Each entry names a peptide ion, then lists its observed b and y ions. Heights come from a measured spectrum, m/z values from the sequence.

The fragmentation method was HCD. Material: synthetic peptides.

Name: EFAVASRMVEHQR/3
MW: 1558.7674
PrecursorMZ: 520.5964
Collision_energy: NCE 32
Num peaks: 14
175.119 12 y1
220.622 1 y3^2
277.118 6 b2
303.178 2 y2
348.155 3 b3
440.236 7 y3
521.764 18 y8^2
557.283 100 y9^2
569.279 6 y4
606.817 47 y10^2
642.336 76 y11^2
668.347 3 y5
715.870 6 y12^2
799.388 2 y6

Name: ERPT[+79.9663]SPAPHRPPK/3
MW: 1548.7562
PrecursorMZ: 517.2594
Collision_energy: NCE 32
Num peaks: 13
244.166 4 y2
286.151 8 b2
317.693 8 y5^2
341.218 15 y3
366.219 93 y6^2
450.264 7 y8^2
493.780 12 y9^2
497.319 12 y4
634.378 27 y5
651.250 9 b5
731.431 100 y6
802.468 7 y7
819.340 14 b7

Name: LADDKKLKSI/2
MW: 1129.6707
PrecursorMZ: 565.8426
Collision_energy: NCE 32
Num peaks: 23
132.102 15 y1
185.128 34 b2
219.134 32 y2
300.155 12 b3
347.229 18 y3
358.755 9 y6^2
415.182 11 b4
416.269 16 y7^2
456.779 44 b8^2
460.313 9 y4
473.782 39 y8^2
500.295 27 b9^2
509.301 100 y9^2
543.277 4 b5
588.408 15 y5
671.372 24 b6
716.503 19 y6
784.456 28 b7
831.530 16 y7
912.551 8 b8
946.557 33 y8
999.583 4 b9
1017.594 21 y9

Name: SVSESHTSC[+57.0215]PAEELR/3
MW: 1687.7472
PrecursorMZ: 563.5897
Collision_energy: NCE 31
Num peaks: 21
175.119 4 y1
187.108 24 b2
274.140 1 b3
288.203 9 y2
357.693 12 y6^2
417.246 6 y3
437.708 2 y7^2
546.288 10 y4
600.277 10 y10^2
617.325 7 y5
643.793 13 y11^2
708.315 4 y12^2
714.378 32 y6
751.831 100 y13^2
801.365 1 y14^2
815.353 1 b8
874.409 8 y7
961.441 16 y8
975.384 3 b9
1062.488 17 y9
1199.547 1 y10

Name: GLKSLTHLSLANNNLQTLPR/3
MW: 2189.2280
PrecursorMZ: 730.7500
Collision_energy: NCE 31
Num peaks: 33
171.113 9 b2
175.119 18 y1
272.172 73 y2
369.219 34 b7^2
385.256 28 y3
425.761 16 b8^2
469.277 28 b9^2
486.303 73 y4
525.819 11 b10^2
535.291 3 y9^2
561.338 13 b11^2
600.372 13 b6
614.362 100 y5
618.359 15 b12^2
675.380 15 b13^2
727.446 62 y6
732.402 20 b14^2
737.430 40 b7
788.944 14 b15^2
795.939 11 y14^2
841.489 41 y7
846.463 10 y15^2
850.515 13 b8
946.521 18 y17^2
955.532 28 y8
1010.569 10 y18^2
1050.631 11 b10
1069.575 45 y9
1121.668 15 b11
1140.612 39 y10
1235.711 4 b12
1253.696 10 y11
1340.728 21 y12